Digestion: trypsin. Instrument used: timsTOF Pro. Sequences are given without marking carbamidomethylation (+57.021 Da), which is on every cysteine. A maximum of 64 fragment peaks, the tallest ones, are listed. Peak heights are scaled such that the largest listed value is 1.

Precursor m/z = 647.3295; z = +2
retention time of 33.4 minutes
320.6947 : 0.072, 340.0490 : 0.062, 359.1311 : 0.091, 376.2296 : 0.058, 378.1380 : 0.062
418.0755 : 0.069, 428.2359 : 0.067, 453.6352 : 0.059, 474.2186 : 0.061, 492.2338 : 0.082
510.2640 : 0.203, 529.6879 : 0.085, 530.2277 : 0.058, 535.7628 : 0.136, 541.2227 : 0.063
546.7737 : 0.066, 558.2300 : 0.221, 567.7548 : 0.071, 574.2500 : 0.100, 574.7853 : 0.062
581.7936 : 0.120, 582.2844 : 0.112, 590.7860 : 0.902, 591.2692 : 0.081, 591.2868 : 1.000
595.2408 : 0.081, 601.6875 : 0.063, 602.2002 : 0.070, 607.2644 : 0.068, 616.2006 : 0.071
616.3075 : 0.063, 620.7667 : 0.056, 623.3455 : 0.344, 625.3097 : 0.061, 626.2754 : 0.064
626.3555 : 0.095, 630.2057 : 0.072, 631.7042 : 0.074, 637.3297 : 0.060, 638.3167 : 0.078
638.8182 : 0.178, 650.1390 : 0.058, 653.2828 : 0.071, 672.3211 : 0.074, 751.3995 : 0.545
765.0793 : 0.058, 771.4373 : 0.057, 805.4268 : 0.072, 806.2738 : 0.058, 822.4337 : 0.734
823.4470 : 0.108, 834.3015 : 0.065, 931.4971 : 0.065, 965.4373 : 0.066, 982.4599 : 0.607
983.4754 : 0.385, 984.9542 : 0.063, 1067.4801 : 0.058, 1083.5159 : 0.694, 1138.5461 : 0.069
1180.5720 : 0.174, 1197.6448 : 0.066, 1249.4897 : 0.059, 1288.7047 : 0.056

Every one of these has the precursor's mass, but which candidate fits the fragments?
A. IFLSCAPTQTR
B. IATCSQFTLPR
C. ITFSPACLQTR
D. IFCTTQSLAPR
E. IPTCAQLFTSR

Answer: E

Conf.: 99%
Marked peaks:
510.2640  y4
558.2300  int(PTCAQ)
581.7936  y10-18(2+)
582.2844  y10-17(2+)
590.7860  y10(2+)
591.2868  y10(2+)+i
623.3455  y5
638.3167  precursor-18(2+)
638.8182  precursor-17(2+)
751.3995  y6
805.4268  y7-17
822.4337  y7
965.4373  y8-17
982.4599  y8
1083.5159  y9
1180.5720  y10